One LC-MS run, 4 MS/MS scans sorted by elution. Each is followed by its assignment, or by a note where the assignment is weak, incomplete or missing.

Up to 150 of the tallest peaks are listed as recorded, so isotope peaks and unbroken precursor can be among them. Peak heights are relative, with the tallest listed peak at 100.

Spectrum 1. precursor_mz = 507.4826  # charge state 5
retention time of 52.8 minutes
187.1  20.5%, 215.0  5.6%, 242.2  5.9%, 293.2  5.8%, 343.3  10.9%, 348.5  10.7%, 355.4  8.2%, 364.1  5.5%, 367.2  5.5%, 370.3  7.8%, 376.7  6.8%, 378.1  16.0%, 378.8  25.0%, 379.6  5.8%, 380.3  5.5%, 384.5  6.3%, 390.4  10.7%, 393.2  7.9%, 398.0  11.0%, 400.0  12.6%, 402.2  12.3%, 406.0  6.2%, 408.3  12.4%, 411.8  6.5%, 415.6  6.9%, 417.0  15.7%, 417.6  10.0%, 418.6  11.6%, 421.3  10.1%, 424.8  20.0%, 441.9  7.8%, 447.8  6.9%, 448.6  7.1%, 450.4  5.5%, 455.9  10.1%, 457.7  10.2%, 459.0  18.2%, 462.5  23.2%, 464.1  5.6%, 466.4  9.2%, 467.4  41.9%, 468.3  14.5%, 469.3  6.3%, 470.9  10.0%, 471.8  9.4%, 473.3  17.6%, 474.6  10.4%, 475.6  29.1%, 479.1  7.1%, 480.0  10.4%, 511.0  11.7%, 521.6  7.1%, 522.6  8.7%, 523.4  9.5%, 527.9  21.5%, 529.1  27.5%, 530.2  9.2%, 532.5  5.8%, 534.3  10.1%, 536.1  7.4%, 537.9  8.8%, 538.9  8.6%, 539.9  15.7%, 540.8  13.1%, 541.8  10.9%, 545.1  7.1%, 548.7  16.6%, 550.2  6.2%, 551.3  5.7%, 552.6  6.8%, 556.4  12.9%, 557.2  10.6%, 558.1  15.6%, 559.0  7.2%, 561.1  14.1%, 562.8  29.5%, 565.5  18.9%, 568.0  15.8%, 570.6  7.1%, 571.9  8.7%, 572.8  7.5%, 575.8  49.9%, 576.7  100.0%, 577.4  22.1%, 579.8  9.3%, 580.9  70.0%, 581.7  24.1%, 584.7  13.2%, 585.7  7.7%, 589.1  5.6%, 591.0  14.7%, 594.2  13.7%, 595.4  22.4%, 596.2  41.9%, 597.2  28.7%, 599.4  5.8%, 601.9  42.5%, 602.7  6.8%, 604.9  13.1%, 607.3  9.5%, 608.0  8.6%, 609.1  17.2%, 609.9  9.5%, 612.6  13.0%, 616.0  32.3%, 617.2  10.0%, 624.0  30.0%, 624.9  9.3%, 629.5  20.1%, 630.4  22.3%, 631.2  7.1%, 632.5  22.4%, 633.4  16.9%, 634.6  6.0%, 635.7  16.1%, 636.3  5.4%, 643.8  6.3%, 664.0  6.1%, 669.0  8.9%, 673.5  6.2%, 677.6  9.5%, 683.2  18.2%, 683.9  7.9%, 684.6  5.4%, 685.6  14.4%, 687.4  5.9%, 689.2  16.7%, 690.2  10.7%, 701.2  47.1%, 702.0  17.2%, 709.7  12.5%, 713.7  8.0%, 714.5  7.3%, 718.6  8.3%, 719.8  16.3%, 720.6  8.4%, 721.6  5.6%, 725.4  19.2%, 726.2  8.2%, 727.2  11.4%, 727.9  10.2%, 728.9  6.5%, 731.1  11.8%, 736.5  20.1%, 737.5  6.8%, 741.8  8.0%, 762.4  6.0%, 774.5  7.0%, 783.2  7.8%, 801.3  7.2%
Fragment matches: -
Shortlist: unassigned
Observed mass: 2532.377 Da

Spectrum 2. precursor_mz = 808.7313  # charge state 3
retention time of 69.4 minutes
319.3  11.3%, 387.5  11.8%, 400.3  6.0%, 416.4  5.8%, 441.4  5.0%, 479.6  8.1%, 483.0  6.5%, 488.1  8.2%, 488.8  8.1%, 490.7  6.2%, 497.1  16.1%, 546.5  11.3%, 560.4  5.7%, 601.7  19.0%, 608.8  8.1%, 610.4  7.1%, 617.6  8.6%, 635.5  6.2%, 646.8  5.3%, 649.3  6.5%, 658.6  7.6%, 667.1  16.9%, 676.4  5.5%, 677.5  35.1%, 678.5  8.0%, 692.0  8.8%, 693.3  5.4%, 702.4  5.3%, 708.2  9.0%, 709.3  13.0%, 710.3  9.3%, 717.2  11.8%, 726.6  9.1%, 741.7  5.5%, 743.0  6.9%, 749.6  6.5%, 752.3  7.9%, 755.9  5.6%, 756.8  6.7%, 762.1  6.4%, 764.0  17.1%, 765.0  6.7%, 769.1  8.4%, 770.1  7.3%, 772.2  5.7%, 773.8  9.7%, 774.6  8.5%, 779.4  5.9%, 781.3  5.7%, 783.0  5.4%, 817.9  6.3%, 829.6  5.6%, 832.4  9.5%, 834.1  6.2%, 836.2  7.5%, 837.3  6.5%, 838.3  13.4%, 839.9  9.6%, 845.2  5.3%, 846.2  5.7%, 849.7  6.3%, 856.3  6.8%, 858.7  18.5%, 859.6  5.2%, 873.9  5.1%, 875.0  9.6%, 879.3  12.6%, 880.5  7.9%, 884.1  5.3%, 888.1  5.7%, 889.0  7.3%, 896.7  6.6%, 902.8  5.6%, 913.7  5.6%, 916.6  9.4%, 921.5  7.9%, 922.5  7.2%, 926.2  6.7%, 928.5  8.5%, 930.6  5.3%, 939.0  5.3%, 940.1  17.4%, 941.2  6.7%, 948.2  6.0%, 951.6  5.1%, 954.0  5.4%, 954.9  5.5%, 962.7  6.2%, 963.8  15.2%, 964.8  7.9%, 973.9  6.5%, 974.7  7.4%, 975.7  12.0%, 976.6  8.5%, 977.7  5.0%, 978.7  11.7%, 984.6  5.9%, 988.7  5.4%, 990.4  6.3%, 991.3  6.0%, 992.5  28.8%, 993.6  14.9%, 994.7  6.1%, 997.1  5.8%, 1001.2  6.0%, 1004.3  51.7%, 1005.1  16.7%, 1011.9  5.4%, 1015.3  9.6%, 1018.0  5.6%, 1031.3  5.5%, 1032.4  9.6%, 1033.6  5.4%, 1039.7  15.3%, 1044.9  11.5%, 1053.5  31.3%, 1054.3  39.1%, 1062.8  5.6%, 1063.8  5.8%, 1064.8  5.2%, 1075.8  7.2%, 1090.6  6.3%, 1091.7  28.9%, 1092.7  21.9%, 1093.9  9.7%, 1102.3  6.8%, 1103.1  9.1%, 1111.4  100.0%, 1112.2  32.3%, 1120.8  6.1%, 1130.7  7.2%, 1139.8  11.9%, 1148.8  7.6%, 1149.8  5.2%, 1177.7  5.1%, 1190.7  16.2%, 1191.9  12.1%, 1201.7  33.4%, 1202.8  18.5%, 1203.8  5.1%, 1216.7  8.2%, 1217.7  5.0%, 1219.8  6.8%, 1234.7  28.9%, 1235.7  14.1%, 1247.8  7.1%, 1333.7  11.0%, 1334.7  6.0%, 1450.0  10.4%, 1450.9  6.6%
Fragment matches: 319.3 is y3, 709.3 is y6, 838.3 is y7, 1090.6 is y9, 1177.7 is y10, 1234.7 is y11, 1333.7 is y12, 677.5 is b5, 921.5 is b7, 992.5 is b8, 497.1 is b8++, 1091.7 is b9, 1190.7 is b10, 1247.8 is b11, 1450.0 is b13, 858.7 is b15++, 940.1 is b16++, 1004.3 is b17++, 1053.5 is b18++, 1111.4 is b19++, 1139.8 is b20++, 546.5 is y5 or b9++, 975.7 is y8 or b8-NH3, 678.5 is b5 M+1, 993.6 is b8 M+1, 1092.7 is b9 M+1, 1191.9 is b10 M+1, 1235.7 is y11 M+1, 1450.9 is b13 M+1
Shortlist:
1. FREMIPFAVVGSDHEYQVN(deam)GK - probable, 85%
Chemical formula: C109H162N28O33S
Monoisotopic mass: 2423.1580 Da
Organism: Homo sapiens
Observed mass: 2423.172 Da

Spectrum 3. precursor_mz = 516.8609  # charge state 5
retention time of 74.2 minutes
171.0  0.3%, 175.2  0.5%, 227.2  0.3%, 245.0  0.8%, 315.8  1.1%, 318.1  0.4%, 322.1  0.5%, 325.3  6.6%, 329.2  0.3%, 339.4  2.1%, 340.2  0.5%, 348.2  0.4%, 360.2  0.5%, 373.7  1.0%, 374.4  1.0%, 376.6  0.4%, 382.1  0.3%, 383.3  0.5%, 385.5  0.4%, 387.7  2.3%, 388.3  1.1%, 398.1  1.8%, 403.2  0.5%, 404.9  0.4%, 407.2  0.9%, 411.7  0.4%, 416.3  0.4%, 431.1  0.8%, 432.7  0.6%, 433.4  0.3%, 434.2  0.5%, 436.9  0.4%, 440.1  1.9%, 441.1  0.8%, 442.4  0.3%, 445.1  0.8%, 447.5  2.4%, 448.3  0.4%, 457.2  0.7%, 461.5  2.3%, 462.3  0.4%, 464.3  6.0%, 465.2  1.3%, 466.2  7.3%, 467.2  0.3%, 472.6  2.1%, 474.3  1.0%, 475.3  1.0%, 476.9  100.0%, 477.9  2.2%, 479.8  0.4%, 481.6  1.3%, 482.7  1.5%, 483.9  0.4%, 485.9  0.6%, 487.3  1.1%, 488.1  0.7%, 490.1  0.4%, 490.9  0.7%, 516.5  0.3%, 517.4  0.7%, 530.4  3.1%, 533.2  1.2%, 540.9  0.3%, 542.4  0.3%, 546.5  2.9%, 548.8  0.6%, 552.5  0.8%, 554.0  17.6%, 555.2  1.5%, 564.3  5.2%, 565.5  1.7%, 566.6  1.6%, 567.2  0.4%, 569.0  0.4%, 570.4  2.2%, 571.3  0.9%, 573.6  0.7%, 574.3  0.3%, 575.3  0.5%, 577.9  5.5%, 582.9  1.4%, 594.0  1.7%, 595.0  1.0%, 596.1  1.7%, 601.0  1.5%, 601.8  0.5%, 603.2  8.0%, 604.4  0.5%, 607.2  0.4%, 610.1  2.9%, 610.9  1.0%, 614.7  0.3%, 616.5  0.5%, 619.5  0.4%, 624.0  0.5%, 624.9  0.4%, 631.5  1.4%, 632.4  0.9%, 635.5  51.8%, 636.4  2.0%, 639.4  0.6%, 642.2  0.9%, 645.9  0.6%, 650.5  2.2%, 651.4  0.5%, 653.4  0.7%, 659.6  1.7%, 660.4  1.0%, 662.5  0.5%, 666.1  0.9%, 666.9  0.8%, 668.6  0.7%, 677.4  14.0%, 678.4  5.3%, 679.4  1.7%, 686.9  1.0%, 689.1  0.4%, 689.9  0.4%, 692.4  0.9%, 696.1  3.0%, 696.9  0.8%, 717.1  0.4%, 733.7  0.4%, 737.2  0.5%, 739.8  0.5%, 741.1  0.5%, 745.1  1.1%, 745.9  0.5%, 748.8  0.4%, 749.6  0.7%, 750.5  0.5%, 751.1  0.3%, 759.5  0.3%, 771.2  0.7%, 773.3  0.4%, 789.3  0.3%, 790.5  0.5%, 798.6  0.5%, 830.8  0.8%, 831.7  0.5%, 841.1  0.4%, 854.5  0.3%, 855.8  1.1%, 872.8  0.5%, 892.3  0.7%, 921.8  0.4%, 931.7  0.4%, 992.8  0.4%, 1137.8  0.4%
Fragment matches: 554.0 is y15+++, 564.3 is b4, 677.4 is b5, 339.4 is b5++, 387.7 is b6++, 461.5 is b7++, 678.4 is b5 M+1
Shortlist:
1. FREMIPFAVVGSDHEYQVNGKR selected as M+1 - possible, 40%
2. FREMIPFAVVGSDHEYQVN(deam)GKR - unlikely, 20%
Observed mass: 2579.268 Da (M+1 peak)

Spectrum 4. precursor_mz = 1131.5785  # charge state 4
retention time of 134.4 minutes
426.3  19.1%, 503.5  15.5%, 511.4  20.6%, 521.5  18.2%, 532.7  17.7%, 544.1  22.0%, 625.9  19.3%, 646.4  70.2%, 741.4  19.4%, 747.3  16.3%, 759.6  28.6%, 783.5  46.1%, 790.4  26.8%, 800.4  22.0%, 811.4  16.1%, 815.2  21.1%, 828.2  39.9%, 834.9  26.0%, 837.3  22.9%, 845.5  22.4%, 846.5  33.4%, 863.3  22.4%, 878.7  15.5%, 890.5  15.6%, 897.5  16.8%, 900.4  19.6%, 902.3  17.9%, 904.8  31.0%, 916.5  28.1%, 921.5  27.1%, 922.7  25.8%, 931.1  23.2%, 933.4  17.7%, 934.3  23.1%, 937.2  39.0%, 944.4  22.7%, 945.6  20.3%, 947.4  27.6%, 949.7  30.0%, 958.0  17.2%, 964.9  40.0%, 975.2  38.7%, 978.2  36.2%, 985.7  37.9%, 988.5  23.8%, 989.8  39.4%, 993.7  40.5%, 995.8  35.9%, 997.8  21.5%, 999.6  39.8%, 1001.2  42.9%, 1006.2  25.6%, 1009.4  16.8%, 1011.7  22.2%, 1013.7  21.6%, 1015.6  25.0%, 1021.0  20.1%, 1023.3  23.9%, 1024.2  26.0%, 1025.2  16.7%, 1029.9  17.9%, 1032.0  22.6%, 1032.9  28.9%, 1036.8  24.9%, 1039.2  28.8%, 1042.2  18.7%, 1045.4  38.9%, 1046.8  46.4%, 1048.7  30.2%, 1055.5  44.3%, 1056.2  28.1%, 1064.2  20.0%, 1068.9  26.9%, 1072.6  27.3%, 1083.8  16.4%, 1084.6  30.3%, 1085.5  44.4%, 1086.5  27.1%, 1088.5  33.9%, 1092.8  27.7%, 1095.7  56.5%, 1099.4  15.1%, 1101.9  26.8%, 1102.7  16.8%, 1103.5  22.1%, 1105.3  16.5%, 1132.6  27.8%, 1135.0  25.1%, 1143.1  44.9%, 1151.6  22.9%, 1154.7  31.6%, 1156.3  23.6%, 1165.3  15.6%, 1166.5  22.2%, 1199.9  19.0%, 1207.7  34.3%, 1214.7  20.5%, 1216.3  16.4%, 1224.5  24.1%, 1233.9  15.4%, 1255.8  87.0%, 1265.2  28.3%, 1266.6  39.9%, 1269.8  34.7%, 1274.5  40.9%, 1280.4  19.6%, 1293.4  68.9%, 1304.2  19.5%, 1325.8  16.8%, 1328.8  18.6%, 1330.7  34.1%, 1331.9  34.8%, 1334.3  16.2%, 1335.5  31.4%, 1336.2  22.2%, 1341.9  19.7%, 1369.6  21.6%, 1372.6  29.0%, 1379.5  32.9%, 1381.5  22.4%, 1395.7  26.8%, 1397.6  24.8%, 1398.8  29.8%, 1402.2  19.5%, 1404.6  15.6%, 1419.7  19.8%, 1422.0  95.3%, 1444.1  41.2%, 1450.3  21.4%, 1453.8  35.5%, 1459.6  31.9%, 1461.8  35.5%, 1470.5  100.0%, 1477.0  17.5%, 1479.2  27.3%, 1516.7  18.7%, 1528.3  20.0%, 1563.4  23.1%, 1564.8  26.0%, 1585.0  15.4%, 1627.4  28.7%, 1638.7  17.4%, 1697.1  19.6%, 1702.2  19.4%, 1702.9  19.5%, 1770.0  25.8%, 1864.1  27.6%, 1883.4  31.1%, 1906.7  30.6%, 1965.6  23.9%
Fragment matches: 646.4 is y5, 759.6 is y6, 993.7 is y8, 1269.8 is y10, 1397.6 is y11, 1143.1 is y19++, 1331.9 is y22++, 1638.7 is y27++, 1055.5 is b19++, 1224.5 is b22++, 741.4 is b7 or y6-H2O
Shortlist:
1. LTIVNTVGFGDQINKEESYQPIVDYIDAQFEAYLQEELK selected as M+3 - unlikely, 35%
2. LTIVNTVGFGDQINKEESYQPIVDYIDAQ(deam)FEAYLQEELK selected as M+2 - unlikely, 15%
3. LTIVN(deam)TVGFGDQINKEESYQPIVDYIDAQFEAYLQEELK selected as M+2 - unlikely, 10%
4. LTIVNTVGFGDQIN(deam)KEESYQPIVDYIDAQFEAYLQEELK selected as M+2 - unlikely, 10%
Either deamidation, or the instrument picked a heavier isotope.
Observed mass: 4522.285 Da (M+3 peak)

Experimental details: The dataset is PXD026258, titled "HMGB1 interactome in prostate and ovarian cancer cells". Sample organism: Homo sapiens. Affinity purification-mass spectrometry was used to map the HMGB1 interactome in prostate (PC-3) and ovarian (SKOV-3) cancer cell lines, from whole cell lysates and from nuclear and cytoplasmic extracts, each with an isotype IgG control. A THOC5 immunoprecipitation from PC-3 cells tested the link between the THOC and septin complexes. Recorded for this sample: material: cancer cells. Protein cleavage by trypsin. Setup: LTQ Orbitrap Velos, CID. The fragment scans are low resolution (about ±0.5 m/z).